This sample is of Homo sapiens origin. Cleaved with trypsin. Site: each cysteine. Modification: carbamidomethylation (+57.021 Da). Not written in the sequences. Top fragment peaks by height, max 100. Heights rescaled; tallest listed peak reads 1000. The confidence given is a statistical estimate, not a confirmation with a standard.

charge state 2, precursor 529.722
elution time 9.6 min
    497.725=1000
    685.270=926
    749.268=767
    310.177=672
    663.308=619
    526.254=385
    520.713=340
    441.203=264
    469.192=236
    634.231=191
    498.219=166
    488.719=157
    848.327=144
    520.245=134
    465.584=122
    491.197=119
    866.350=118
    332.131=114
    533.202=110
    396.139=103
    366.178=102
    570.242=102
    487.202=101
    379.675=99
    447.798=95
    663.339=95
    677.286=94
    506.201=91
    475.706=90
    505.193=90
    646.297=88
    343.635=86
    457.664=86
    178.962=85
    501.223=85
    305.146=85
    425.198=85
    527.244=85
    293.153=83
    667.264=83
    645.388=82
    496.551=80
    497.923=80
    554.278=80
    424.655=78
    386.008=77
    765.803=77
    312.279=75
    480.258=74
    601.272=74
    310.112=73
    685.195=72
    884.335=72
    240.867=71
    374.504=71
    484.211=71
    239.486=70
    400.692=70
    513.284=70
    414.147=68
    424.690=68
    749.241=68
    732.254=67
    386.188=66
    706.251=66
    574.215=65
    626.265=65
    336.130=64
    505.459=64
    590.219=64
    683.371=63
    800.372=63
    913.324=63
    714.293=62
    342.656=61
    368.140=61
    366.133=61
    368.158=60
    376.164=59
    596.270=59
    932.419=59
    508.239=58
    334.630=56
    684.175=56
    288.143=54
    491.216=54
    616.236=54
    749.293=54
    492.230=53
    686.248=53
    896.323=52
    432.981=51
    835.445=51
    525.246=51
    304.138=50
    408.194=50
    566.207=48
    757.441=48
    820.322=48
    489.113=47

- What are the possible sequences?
  * [Gln->pyro-Glu]-QM[Oxidation]HHTDYK | firm

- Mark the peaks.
  y2-NH3 (293.153), y2 (310.177), b6-H2O++ (366.133), a3 (368.140), b3 (396.139), y6++ (400.692), y3 (425.198), b4-CH4SO (469.192), prec-CH4SO++ (497.725), y4-H2O (508.239), prec-H2O++ (520.713), y4 (526.254), b4 (533.202), b5-CH4SO (570.242), b5-H2O (616.236), b5 (634.231), y5 (663.308), b6-CH4SO (685.270), b6-NH3 (732.254), b6 (749.268), y6 (800.372)

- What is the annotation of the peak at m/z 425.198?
  m/z 425.198 represents y3, namely the last 3 residues (DYK), charge 1+.